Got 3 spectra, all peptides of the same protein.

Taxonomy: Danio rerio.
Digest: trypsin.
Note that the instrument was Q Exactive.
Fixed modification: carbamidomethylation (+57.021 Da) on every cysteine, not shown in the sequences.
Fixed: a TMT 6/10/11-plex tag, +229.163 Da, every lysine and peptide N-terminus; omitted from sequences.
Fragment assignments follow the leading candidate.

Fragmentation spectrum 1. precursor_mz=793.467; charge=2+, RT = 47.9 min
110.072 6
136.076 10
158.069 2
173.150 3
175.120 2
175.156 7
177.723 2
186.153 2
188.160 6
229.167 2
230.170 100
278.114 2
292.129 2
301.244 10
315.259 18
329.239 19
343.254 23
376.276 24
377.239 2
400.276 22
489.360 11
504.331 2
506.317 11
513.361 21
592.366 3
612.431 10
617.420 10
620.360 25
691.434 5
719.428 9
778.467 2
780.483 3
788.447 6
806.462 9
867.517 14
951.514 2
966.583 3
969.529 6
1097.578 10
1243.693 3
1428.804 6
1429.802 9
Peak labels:
y(1) +K	376.276
y(2) +L	489.360
y(3) +Q	617.420
y(4) +Y	780.483
y(5) +S	867.517
y(6) +V	966.583
y(8) +YN	1243.693
b(1) +L	343.254
b(2) +Y	506.317
b(3) +N	620.360
b(4) +V	719.428
b(5) +S	806.462
b(6) +Y	969.529
b(7) +Q	1097.578
b(5)-H2O	788.447
b(6)-H2O	951.514
a(1)	315.259
a(3)	592.366
a(4)	691.434
a(5)	778.467
int. YN	278.114
int. YQ	292.129
Imm-Y	136.076
cleaved tag	230.170
First choice: LYNVSYQLK
Assignment confidence: 0.99

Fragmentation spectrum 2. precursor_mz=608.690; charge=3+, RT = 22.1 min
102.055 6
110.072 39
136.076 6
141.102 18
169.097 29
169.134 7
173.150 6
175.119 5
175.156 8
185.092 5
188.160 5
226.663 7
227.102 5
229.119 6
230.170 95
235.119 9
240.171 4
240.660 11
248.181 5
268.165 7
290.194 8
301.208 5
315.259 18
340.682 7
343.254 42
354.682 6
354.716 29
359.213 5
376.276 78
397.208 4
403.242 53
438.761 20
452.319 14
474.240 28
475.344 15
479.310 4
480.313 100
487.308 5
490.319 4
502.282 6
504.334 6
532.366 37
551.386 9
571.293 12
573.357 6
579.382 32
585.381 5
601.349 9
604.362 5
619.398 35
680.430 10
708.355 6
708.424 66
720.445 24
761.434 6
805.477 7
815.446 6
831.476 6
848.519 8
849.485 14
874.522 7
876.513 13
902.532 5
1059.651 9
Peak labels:
y(1) +K	376.276
y(2) +V	475.344
y(3) +G	532.366
y(4) +S	619.398
y(5) +T	720.445
y(6) +E	849.485
b(1) +L	343.254
b(2) +H	480.313
b(2)++	240.660
b(3) +V	579.382
b(3)++	290.194
b(4) +E	708.424
b(4)++	354.716
b(5) +P	805.477
b(5)++	403.242
b(6) +A	876.513
b(6)++	438.761
y(6)-H2O	831.476
a(1)	315.259
a(2)	452.319
a(3)	551.386
a(4)	680.430
a(6)	848.519
int. PA-CO	141.102
int. PA	169.097
int. EP	227.102
int. VE	229.119
int. PAV	268.165
int. VEPA	397.208
Imm-E	102.055
Imm-H	110.072
cleaved tag	230.170
First choice: LHVEPAVETSGVK
Assignment confidence: 0.99

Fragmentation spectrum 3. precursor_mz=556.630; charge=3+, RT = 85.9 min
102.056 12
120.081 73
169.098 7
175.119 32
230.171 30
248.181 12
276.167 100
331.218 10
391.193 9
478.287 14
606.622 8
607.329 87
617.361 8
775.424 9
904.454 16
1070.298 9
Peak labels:
y(1) +R	175.119
y(2) +T	276.167
y(3) +D	391.193
y(5) +II	617.361
b(1) +T	331.218
b(2) +F	478.287
b(3) +E	607.329
b(5) +PA	775.424
b(6) +E	904.454
int. PA	169.098
Imm-E	102.056
Imm-F	120.081
cleaved tag	230.171
First choice: TFEPAEFIIDTR
Assignment confidence: 0.99

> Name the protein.
Filamin-A isoform X1 (flna, A0A8M3AYA1).